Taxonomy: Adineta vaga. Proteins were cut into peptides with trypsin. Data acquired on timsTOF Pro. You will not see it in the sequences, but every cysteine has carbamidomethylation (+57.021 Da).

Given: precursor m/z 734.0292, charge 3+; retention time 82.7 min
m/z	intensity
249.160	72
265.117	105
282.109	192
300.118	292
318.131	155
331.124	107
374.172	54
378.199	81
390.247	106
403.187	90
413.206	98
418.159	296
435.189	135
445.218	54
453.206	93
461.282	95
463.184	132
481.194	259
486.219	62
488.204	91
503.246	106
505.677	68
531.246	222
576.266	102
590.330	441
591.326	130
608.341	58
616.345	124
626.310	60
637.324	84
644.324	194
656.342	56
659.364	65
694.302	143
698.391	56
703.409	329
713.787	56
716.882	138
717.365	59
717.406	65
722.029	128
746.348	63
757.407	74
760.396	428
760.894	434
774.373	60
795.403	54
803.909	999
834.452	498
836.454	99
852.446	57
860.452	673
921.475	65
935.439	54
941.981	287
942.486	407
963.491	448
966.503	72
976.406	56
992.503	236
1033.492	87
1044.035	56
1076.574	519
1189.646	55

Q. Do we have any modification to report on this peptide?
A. No, none.

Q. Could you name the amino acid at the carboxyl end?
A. Arginine (R).

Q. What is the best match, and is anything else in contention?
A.
* DTTYLSSDQIIEMIEASKR | 99%

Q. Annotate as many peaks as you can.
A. y3 +SKR = 390.247 | y4 +A = 461.282 | y5 +E = 590.330 | y6 +I = 703.409 | y7 +M = 834.452 | y8 +E = 963.491 | y9 +I = 1076.574 | y10 +I = 1189.646 | y11^2 +Q = 659.364 | y12^2 +D = 716.882 | y13^2 +S = 760.396 | y14^2 +S = 803.909 | y15^2 +L = 860.452 | y16^2 +Y = 941.981 | y17^2 +T = 992.503 | b3 +DTT = 318.131 | b4 +Y = 481.194 | y14-NH3^2 = 795.403 | b3-H2O = 300.118 | b4-H2O = 463.184 | b5-H2O = 576.266 | int TY = 265.117 | int SDQ = 331.124 | int IEM = 374.172 | int TYL = 378.199 | int SSDQ = 418.159 | y13^2 13C = 760.894 | y16^2 13C = 942.486

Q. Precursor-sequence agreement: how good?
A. Expected m/z 734.0316; deviation -3.2 ppm.